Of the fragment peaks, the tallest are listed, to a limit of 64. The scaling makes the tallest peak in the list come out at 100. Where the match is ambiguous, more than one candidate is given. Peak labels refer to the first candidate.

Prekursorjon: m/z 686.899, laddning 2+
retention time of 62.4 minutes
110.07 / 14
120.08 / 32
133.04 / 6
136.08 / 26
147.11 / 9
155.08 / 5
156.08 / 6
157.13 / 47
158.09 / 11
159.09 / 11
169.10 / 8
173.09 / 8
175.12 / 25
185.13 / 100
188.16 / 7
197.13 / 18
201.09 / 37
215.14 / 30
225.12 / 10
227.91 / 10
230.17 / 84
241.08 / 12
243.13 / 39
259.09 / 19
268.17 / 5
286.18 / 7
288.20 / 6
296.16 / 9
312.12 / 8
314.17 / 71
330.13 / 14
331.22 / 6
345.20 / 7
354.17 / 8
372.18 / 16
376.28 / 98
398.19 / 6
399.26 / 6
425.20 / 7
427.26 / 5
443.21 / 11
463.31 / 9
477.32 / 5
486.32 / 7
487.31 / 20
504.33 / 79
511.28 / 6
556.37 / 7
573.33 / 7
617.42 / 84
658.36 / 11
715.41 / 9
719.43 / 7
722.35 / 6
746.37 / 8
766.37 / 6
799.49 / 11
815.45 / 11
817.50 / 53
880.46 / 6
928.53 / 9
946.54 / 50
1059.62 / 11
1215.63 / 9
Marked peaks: 376.28 -> y(1); 504.33 -> y(2); 617.42 -> y(3); 817.50 -> y(5); 946.54 -> y(6); 1059.62 -> y(7); 185.13 -> b(2); 314.17 -> b(3); 427.26 -> b(4); 486.32 -> y(2)-H2O; 487.31 -> y(2)-NH3; 799.49 -> y(5)-H2O; 928.53 -> y(6)-H2O; 296.16 -> b(3)-H2O; 157.13 -> a(2); 286.18 -> a(3); 399.26 -> a(4); 173.09 -> int AE-CO; 201.09 -> int AE; 215.14 -> int EL-CO; 225.12 -> int EL-H2O; 241.08 -> int EE-H2O; 243.13 -> int EL; 259.09 -> int EE; 312.12 -> int EEA-H2O; 330.13 -> int EEA; 354.17 -> int ELE-H2O; 372.18 -> int ELE; 443.21 -> int AELE; 230.17 -> tag ion
Rank 1: LAELEEALQK(+229.16)
Estimated confidence: firm
Monoisotopic mass: 1371.7812 Da
Matched intensity: 74%
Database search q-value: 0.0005
Protein: Keratin, type II cytoskeletal 5 (KRT5, P13647)
Species: Homo sapiens
Stretches of unproven order: L1-A2, E6-A7

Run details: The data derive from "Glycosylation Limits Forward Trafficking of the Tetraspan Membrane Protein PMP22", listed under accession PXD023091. Species of origin: Homo sapiens. The sample: strain: HEK293; material: cell lysate; treatment: anti-myc co-immunoprecipitation (PMP22 bait); extract: anti-myc immunoprecipitate; method: TMT 6-plex, MudPIT LC-MS/MS. Cleavage enzyme: trypsin. The experiment used HCD for fragmentation.